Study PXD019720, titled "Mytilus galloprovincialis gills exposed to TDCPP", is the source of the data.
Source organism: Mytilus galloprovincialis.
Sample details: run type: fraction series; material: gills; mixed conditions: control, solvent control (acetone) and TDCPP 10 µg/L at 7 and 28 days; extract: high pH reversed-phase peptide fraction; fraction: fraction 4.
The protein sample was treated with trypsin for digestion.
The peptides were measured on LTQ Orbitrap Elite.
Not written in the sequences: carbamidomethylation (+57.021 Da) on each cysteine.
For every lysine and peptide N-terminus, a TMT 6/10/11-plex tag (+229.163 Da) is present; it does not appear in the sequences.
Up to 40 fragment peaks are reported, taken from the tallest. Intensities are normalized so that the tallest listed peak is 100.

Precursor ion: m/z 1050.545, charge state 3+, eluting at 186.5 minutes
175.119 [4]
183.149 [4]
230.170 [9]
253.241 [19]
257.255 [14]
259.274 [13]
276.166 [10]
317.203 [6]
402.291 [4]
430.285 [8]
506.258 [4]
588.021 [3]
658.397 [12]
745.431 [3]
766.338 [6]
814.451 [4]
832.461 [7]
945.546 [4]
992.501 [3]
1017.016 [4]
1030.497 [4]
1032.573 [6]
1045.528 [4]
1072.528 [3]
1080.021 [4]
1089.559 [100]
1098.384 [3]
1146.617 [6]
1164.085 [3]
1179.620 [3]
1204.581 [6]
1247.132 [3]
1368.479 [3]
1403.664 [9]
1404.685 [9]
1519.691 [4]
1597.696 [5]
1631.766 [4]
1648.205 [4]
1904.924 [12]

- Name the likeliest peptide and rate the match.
  SILDSSLSNVTRDQSLDPLIMETETR - 0.99

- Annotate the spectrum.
  175.119	y_1
230.170	intact tag
276.166	y_2
317.203	b_1
402.291	a_2
430.285	b_2
506.258	y_4
658.397	b_4
745.431	b_5
766.338	y_6
814.451	b_6-H2O
832.461	b_6
945.546	b_7
992.501	y_8
1032.573	b_8
1072.528	y_9-NH3
1089.559	y_9
1146.617	b_9
1204.581	y_10
1904.924	y_16

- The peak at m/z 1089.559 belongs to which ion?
  What appears at m/z 1089.559 is y_9, namely the last 9 residues (PLIMETETR), charge 1+.

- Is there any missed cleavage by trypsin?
  The missed-cleavage count is 1, with no cut after R12.